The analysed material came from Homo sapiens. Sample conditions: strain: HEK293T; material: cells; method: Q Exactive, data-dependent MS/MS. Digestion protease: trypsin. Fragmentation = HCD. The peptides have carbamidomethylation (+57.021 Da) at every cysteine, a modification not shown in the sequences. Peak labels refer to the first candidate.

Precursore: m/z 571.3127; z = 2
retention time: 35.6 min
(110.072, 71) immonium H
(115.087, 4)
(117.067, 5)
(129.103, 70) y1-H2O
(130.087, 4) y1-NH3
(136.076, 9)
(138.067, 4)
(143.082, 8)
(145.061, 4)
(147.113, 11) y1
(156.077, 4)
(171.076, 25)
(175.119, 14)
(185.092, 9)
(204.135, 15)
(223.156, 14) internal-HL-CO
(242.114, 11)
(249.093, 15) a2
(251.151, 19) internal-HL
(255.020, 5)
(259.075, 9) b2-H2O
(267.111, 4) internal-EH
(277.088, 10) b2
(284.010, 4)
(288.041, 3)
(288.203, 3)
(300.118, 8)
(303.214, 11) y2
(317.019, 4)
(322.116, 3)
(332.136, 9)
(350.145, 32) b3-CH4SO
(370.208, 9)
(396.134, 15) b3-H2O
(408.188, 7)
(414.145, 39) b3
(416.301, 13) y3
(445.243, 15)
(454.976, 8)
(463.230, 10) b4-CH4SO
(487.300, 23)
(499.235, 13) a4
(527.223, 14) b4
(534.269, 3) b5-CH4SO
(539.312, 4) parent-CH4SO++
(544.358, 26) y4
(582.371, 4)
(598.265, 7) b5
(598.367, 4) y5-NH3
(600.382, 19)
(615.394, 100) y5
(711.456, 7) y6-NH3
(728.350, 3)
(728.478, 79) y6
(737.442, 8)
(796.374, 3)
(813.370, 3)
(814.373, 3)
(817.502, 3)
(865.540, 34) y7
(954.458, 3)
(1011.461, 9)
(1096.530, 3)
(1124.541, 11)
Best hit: M(+15.99)EHLAQLRK
Est. probability: 0.99
Modified residues: oxidation on M1
Monoisotopic mass: 1140.6074 Da
Share of listed intensity explained: 69%
Bonds covered: 7 of 8